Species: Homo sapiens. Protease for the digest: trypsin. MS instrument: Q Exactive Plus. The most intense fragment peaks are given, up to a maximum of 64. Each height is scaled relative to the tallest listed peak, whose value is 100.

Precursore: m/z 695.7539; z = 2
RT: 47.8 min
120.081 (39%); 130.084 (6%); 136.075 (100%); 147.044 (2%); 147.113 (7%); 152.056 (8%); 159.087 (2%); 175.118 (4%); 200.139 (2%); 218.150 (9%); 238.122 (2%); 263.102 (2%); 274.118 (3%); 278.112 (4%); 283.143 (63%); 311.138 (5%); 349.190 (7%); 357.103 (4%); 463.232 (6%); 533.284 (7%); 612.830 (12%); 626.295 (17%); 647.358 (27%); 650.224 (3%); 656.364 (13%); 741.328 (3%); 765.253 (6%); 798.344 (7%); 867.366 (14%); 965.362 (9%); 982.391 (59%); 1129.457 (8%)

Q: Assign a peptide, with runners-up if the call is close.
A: YFDS(ph)GDYNMAK
Conf.: 0.99

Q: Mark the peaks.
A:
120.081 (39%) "imm. F"; 130.084 (6%) "?"; 136.075 (100%) "imm. Y"; 147.044 (2%) "?"; 147.113 (7%) "y1"; 152.056 (8%) "?"; 159.087 (2%) "?"; 175.118 (4%) "?"; 200.139 (2%) "y2-H2O"; 218.150 (9%) "y2"; 238.122 (2%) "?"; 263.102 (2%) "internal FD"; 274.118 (3%) "?"; 278.112 (4%) "internal YN"; 283.143 (63%) "a2"; 311.138 (5%) "b2"; 349.190 (7%) "y3"; 357.103 (4%) "?"; 463.232 (6%) "y4"; 533.284 (7%) "?"; 612.830 (12%) "?"; 626.295 (17%) "y5"; 647.358 (27%) "?"; 650.224 (3%) "?"; 656.364 (13%) "?"; 741.328 (3%) "y6"; 765.253 (6%) "?"; 798.344 (7%) "y7"; 867.366 (14%) "y8-H3PO4"; 965.362 (9%) "?"; 982.391 (59%) "y9-H3PO4"; 1129.457 (8%) "y10-H3PO4"

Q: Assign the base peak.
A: The ion imm. Y accounts for m/z 136.075: the immonium ion of tyrosine.

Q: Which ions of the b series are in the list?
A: b2.

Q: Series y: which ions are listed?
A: y1, y2, y3, y4, y5, y6 and y7.